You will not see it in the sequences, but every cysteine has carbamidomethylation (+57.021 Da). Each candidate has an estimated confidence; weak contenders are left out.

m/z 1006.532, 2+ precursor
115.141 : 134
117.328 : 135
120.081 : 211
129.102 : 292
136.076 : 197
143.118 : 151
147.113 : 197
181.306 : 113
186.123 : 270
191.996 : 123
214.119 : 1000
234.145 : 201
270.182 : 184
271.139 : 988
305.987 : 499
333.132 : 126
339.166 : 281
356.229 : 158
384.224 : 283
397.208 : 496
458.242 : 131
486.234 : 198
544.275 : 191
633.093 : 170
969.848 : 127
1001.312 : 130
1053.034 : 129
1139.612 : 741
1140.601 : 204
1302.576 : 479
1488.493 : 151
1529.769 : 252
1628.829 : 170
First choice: NVGIVFQDPEKQIFYSK
How sure: firm
Alternatives: none
Modified residues: none | Monoisotopic mass: 2011.0415 Da | Bond coverage: 9 of 16 | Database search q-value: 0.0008 | Source protein: ABC transporter ATP-binding protein (cbiO, Q18D67) | Taxon: Clostridioides difficile
Interpreted peaks: 147.113 (y1+); 234.145 (y2+); 397.208 (y3+); 544.275 (y4+); 1139.612 (y9+); 1529.769 (y12+); 1628.829 (y13+); 214.119 (b2+); 271.139 (b3+); 384.224 (b4+); 129.102 (y1-H2O+); 186.123 (a2+); 356.229 (a4+); 270.182 (internal VGI); 120.081 (Imm-F); 136.076 (Imm-Y)

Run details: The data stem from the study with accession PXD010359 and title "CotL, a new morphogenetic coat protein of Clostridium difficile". The sample was prepared from Clostridioides difficile 630. Experimental condition: strain: 630; material: spores; extract: total spore proteins, urea 8 M. Proteins were cut into peptides with trypsin. Acquired on Q Exactive HF with HCD.